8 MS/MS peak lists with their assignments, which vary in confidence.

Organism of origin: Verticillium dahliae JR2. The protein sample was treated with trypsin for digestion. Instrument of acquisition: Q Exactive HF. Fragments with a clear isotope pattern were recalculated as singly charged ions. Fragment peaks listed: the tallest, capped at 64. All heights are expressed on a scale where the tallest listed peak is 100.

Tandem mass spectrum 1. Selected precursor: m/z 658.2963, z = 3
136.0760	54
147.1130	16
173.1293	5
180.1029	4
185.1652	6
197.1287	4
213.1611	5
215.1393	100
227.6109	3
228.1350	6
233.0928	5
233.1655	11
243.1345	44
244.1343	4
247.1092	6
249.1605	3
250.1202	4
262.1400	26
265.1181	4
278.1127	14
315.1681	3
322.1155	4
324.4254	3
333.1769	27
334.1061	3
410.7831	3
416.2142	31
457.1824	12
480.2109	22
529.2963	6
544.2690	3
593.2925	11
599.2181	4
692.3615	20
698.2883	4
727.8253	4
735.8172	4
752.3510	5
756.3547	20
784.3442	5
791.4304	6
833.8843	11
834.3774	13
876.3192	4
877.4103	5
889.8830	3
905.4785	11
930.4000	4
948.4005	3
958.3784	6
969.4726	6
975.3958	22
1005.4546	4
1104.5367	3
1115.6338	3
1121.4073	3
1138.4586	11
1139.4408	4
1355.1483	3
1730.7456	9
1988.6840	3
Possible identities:
1) LEYN[-17.0265]YNSHNVYIM[+15.9949]ADK: less likely
2) LEYNYN[-17.0265]SHNVYIM[+15.9949]ADK: less likely
Peak assignments (top candidate):
136.0760	54	imm. Y
147.1130	16	y1
173.1293	5	?
180.1029	4	?
185.1652	6	?
197.1287	4	?
213.1611	5	?
215.1393	100	a2
227.6109	3	?
228.1350	6	?
233.0928	5	?
233.1655	11	?
243.1345	44	b2
244.1343	4	?
247.1092	6	?
249.1605	3	?
250.1202	4	int. YN-CO
262.1400	26	y2
265.1181	4	?
278.1127	14	int. YN
315.1681	3	y3-H2O
322.1155	4	?
324.4254	3	?
333.1769	27	y3
334.1061	3	int. M[+15.9949]AD
410.7831	3	?
416.2142	31	y4-CH4SO
457.1824	12	?
480.2109	22	y4
529.2963	6	y5-CH4SO
544.2690	3	?
593.2925	11	y5
599.2181	4	?
692.3615	20	y6-CH4SO
698.2883	4	?
727.8253	4	?
735.8172	4	?
752.3510	5	y13-CH4SO++
756.3547	20	y6
784.3442	5	y13++
791.4304	6	y7-CH4SO
833.8843	11	?
834.3774	13	?
876.3192	4	?
877.4103	5	?
889.8830	3	?
905.4785	11	y8-CH4SO
930.4000	4	y15++
948.4005	3	?
958.3784	6	?
969.4726	6	y8
975.3958	22	?
1005.4546	4	?
1104.5367	3	?
1115.6338	3	?
1121.4073	3	?
1138.4586	11	?
1139.4408	4	?
1355.1483	3	?
1730.7456	9	y14
1988.6840	3	?

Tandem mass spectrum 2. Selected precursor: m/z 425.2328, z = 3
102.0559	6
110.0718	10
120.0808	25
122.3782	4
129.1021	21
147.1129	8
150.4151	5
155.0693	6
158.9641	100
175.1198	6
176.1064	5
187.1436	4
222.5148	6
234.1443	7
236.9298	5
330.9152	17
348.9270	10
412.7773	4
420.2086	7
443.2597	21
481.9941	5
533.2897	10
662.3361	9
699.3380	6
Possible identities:
1) KVSQPAELDASK picked at isotope +1: almost certain
Mods: none; Chemical formula: C54H93N15O20; Backbone bonds with an ion: 6 of 11
Peak assignments:
102.0559	6	imm. E
110.0718	10	?
120.0808	25	?
122.3782	4	?
129.1021	21	y1-H2O
147.1129	8	y1
150.4151	5	?
155.0693	6	?
158.9641	100	?
175.1198	6	?
176.1064	5	?
187.1436	4	?
222.5148	6	?
234.1443	7	y2
236.9298	5	?
330.9152	17	?
348.9270	10	?
412.7773	4	?
420.2086	7	y4
443.2597	21	b4
481.9941	5	?
533.2897	10	y5
662.3361	9	y6
699.3380	6	?

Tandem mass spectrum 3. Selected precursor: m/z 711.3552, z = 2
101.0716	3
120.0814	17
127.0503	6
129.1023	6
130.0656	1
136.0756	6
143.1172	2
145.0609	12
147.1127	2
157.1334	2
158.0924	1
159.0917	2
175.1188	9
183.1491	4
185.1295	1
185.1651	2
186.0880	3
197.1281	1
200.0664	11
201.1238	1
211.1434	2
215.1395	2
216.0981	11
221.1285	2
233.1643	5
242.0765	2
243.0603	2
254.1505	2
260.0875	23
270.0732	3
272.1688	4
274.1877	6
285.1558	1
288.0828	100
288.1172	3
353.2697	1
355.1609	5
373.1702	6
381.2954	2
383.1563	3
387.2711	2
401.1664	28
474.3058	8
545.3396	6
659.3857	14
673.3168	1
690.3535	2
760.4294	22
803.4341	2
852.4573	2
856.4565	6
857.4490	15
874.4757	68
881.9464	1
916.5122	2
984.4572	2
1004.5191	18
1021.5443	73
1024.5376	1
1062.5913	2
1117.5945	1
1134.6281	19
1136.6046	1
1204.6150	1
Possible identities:
1) [+57.0215]-DDLFNTNASIVR: about even
2) DD[+57.0215]LFNTNASIVR: less likely
3) D[+57.0215]DLFNTNASIVR: less likely
Peak assignments (top candidate):
101.0716	3	?
120.0814	17	imm. F
127.0503	6	?
129.1023	6	?
130.0656	1	?
136.0756	6	?
143.1172	2	?
145.0609	12	a1
147.1127	2	?
157.1334	2	?
158.0924	1	y1-NH3
159.0917	2	?
175.1188	9	y1
183.1491	4	?
185.1295	1	?
185.1651	2	?
186.0880	3	int. NA
197.1281	1	?
200.0664	11	?
201.1238	1	int. SI
211.1434	2	?
215.1395	2	?
216.0981	11	int. NT
221.1285	2	?
233.1643	5	?
242.0765	2	?
243.0603	2	?
254.1505	2	?
260.0875	23	a2
270.0732	3	b2-H2O
272.1688	4	?
274.1877	6	y2
285.1558	1	?
288.0828	100	b2
288.1172	3	?
353.2697	1	?
355.1609	5	?
373.1702	6	a3
381.2954	2	?
383.1563	3	b3-H2O
387.2711	2	y3
401.1664	28	b3
474.3058	8	y4
545.3396	6	y5
659.3857	14	y6
673.3168	1	?
690.3535	2	?
760.4294	22	y7
803.4341	2	?
852.4573	2	?
856.4565	6	y8-H2O
857.4490	15	y8-NH3
874.4757	68	y8
881.9464	1	?
916.5122	2	?
984.4572	2	?
1004.5191	18	y9-NH3
1021.5443	73	y9
1024.5376	1	?
1062.5913	2	?
1117.5945	1	y10-NH3
1134.6281	19	y10
1136.6046	1	?
1204.6150	1	?

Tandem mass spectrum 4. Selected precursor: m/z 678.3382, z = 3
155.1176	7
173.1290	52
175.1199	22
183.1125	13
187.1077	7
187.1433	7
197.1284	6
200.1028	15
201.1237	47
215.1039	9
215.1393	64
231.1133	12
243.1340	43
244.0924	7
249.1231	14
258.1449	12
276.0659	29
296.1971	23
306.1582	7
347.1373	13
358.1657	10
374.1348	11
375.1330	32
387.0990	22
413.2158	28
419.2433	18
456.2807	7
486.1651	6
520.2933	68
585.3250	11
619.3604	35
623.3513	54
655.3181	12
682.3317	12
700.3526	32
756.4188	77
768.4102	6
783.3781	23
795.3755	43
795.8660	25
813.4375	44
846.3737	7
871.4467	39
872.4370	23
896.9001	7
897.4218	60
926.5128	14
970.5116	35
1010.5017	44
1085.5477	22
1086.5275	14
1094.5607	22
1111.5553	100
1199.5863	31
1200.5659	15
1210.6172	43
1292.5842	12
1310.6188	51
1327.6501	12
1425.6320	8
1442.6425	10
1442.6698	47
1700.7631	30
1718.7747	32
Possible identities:
1) LSIEFDQNDVDHVTLMR picked at isotope +1: highly likely
Mods: none; Chemical formula: C87H138N24O30S; Backbone bonds with an ion: 15 of 16
Peak assignments:
155.1176	7	?
173.1290	52	a2
175.1199	22	y1
183.1125	13	b2-H2O
187.1077	7	int. DV-CO
187.1433	7	int. TL-CO
197.1284	6	int. TL-H2O
200.1028	15	?
201.1237	47	b2
215.1039	9	int. DV
215.1393	64	int. TL
231.1133	12	?
243.1340	43	int. IE
244.0924	7	int. DQ
249.1231	14	?
258.1449	12	?
276.0659	29	?
296.1971	23	b3-H2O
306.1582	7	y2
347.1373	13	?
358.1657	10	?
374.1348	11	?
375.1330	32	?
387.0990	22	?
413.2158	28	?
419.2433	18	y3
456.2807	7	?
486.1651	6	?
520.2933	68	y4
585.3250	11	?
619.3604	35	y5
623.3513	54	?
655.3181	12	y11-H2O++
682.3317	12	?
700.3526	32	?
756.4188	77	y6
768.4102	6	?
783.3781	23	?
795.3755	43	y13++
795.8660	25	?
813.4375	44	?
846.3737	7	?
871.4467	39	y7
872.4370	23	?
896.9001	7	?
897.4218	60	?
926.5128	14	?
970.5116	35	y8
1010.5017	44	?
1085.5477	22	y9
1086.5275	14	?
1094.5607	22	?
1111.5553	100	?
1199.5863	31	y10
1200.5659	15	?
1210.6172	43	?
1292.5842	12	?
1310.6188	51	y11-NH3
1327.6501	12	y11
1425.6320	8	y12-NH3
1442.6425	10	?
1442.6698	47	y12
1700.7631	30	y14-H2O
1718.7747	32	y14

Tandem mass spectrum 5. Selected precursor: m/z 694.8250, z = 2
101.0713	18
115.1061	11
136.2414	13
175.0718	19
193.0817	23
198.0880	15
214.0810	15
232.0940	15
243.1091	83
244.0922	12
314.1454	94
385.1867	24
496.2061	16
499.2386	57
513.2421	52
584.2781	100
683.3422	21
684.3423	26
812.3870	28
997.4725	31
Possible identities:
1) [+57.0215]-ANAAQAVENAAAGSS: more likely than not
Peak assignments:
101.0713	18	a1
115.1061	11	?
136.2414	13	?
175.0718	19	y2-H2O
193.0817	23	y2
198.0880	15	?
214.0810	15	?
232.0940	15	y3-H2O
243.1091	83	b2
244.0922	12	int. EN
314.1454	94	b3
385.1867	24	b4
496.2061	16	?
499.2386	57	?
513.2421	52	b5
584.2781	100	b6
683.3422	21	b7
684.3423	26	?
812.3870	28	b8
997.4725	31	b10

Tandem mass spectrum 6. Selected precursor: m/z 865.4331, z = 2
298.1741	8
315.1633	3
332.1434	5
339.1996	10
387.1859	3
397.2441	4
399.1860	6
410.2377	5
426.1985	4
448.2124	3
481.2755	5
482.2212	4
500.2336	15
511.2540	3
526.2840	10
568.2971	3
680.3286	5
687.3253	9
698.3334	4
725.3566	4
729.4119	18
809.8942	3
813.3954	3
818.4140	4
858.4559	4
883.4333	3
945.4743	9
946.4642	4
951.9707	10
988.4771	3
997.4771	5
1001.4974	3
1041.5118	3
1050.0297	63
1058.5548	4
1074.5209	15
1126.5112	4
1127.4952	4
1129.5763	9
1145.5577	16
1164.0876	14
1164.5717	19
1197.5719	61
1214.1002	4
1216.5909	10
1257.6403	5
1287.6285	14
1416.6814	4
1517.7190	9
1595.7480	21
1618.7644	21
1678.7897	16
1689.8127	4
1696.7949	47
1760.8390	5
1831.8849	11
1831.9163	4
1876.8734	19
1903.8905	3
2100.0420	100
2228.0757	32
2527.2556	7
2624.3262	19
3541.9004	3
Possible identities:
1) EAGDVQALQQQLSDAR picked at isotope +1: about even
Peak assignments:
298.1741	8	?
315.1633	3	?
332.1434	5	?
339.1996	10	?
387.1859	3	?
397.2441	4	?
399.1860	6	?
410.2377	5	?
426.1985	4	?
448.2124	3	y4
481.2755	5	?
482.2212	4	?
500.2336	15	?
511.2540	3	?
526.2840	10	?
568.2971	3	?
680.3286	5	?
687.3253	9	?
698.3334	4	?
725.3566	4	?
729.4119	18	?
809.8942	3	?
813.3954	3	?
818.4140	4	?
858.4559	4	?
883.4333	3	?
945.4743	9	y8
946.4642	4	?
951.9707	10	?
988.4771	3	?
997.4771	5	?
1001.4974	3	?
1041.5118	3	y9-NH3
1050.0297	63	?
1058.5548	4	y9
1074.5209	15	?
1126.5112	4	?
1127.4952	4	?
1129.5763	9	y10
1145.5577	16	?
1164.0876	14	?
1164.5717	19	?
1197.5719	61	?
1214.1002	4	?
1216.5909	10	?
1257.6403	5	y11
1287.6285	14	?
1416.6814	4	?
1517.7190	9	?
1595.7480	21	?
1618.7644	21	?
1678.7897	16	?
1689.8127	4	?
1696.7949	47	?
1760.8390	5	?
1831.8849	11	?
1831.9163	4	?
1876.8734	19	?
1903.8905	3	?
2100.0420	100	?
2228.0757	32	?
2527.2556	7	?
2624.3262	19	?
3541.9004	3	?

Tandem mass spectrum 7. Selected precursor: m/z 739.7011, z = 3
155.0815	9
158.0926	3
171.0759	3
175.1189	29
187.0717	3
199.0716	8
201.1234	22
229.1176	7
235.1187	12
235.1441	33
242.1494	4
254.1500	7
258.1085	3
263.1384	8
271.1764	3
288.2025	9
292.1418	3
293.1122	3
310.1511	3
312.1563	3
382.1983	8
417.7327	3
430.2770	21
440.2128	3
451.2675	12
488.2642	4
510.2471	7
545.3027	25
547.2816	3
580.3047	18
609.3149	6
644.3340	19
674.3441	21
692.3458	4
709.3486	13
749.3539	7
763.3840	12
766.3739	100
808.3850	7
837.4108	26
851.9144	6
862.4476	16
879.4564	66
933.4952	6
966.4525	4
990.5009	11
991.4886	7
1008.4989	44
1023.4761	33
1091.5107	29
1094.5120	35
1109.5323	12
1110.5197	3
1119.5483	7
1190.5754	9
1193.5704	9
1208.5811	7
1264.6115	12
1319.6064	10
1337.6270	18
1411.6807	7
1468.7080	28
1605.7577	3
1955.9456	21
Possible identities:
1) ESLQTAHLDNVELGEEYLR picked at isotope +1: almost certain
Mods: none; Chemical formula: C95H150N26O35; Backbone bonds with an ion: 9 of 18
Peak assignments:
155.0815	9	?
158.0926	3	y1-NH3
171.0759	3	?
175.1189	29	y1
187.0717	3	int. GE
199.0716	8	b2-H2O
201.1234	22	int. SL
229.1176	7	int. LD
235.1187	12	?
235.1441	33	?
242.1494	4	int. LQ
254.1500	7	?
258.1085	3	?
263.1384	8	?
271.1764	3	y2-NH3
288.2025	9	y2
292.1418	3	int. TAH-H2O
293.1122	3	int. EY
310.1511	3	int. TAH
312.1563	3	b3-H2O
382.1983	8	?
417.7327	3	?
430.2770	21	?
440.2128	3	b4-H2O
451.2675	12	y3
488.2642	4	?
510.2471	7	?
545.3027	25	?
547.2816	3	?
580.3047	18	y4
609.3149	6	?
644.3340	19	?
674.3441	21	?
692.3458	4	?
709.3486	13	y5
749.3539	7	b7-H2O
763.3840	12	?
766.3739	100	y6
808.3850	7	?
837.4108	26	?
851.9144	6	?
862.4476	16	b8-H2O
879.4564	66	y7
933.4952	6	?
966.4525	4	?
990.5009	11	y8-H2O
991.4886	7	y8-NH3
1008.4989	44	y8
1023.4761	33	?
1091.5107	29	b10-H2O
1094.5120	35	?
1109.5323	12	b10
1110.5197	3	?
1119.5483	7	?
1190.5754	9	b11-H2O
1193.5704	9	?
1208.5811	7	b11
1264.6115	12	?
1319.6064	10	b12-H2O
1337.6270	18	b12
1411.6807	7	?
1468.7080	28	?
1605.7577	3	?
1955.9456	21	?

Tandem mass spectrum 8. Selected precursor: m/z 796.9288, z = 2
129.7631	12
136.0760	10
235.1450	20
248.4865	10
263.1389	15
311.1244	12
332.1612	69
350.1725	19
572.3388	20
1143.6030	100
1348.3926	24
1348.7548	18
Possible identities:
1) VYSVPQFAQPISQK picked at isotope +1: highly likely
Mods: none; Chemical formula: C74H114N18O21; Backbone bonds with an ion: 4 of 13
Peak assignments:
129.7631	12	?
136.0760	10	imm. Y
235.1450	20	a2
248.4865	10	?
263.1389	15	b2
311.1244	12	?
332.1612	69	b3-H2O
350.1725	19	b3
572.3388	20	y5
1143.6030	100	y10
1348.3926	24	?
1348.7548	18	?